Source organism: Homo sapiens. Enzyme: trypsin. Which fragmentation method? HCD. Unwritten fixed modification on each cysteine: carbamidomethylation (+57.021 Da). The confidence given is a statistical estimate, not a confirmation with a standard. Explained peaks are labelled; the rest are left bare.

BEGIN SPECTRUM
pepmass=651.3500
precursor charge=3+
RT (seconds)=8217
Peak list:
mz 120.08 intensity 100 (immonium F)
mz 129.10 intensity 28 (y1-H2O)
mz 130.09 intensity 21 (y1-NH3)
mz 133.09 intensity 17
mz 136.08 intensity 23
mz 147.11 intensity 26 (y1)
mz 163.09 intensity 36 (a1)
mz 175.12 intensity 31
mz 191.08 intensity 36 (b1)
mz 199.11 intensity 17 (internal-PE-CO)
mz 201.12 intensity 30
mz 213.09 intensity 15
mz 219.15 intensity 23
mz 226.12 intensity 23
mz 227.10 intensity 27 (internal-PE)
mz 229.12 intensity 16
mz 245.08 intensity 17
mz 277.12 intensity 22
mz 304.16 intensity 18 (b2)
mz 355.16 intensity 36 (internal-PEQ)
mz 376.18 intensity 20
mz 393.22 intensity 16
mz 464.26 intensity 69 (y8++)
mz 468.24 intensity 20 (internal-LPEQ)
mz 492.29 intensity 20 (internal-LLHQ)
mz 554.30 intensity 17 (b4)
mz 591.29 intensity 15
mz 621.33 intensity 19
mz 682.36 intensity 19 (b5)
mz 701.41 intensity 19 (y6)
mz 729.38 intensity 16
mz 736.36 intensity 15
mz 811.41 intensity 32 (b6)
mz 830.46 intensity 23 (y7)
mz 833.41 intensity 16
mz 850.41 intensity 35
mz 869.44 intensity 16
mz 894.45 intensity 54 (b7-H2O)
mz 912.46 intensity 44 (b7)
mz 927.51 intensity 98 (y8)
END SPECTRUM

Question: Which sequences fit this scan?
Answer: (+43.01)-FLLHQETLPEQLLAEK, 99%

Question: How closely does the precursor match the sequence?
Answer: Referenced to the computed m/z of 651.3544, the error is -6.8 ppm.

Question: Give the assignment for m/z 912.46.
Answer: The signal at m/z 912.46 corresponds to b7, namely the first 7 residues (FLLHQET), charge 1+.